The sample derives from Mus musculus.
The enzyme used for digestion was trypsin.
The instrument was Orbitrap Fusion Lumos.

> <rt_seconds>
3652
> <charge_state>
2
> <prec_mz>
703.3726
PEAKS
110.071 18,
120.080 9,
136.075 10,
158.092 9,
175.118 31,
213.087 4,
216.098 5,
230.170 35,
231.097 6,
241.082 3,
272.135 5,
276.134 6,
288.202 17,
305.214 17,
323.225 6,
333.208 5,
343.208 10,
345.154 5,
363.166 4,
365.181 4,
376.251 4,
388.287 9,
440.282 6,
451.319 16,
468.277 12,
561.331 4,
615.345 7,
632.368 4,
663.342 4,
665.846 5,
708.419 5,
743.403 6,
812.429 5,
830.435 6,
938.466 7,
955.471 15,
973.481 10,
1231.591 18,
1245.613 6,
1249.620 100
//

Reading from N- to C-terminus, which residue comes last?
Arginine, i.e. R.

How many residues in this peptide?
It contains 9 residues.

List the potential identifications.
[+304.2071]-YFQSVTSNR (confidence 99%)

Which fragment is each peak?
175.118 y1
305.214 tag ion
468.277 b1
136.075 Y immonium
120.080 F immonium
158.092 y1-NH3
615.345 b2
938.466 y8
440.282 a1
830.435 b4
743.403 b3
272.135 y2-NH3
812.429 b4-H2O
345.154 int. FQS-H2O
663.342 y6
363.166 int. FQS

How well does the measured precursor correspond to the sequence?
The calculated value is m/z 703.3734, and the resulting error is -1.1 ppm.

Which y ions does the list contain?
y1, y6 and y8.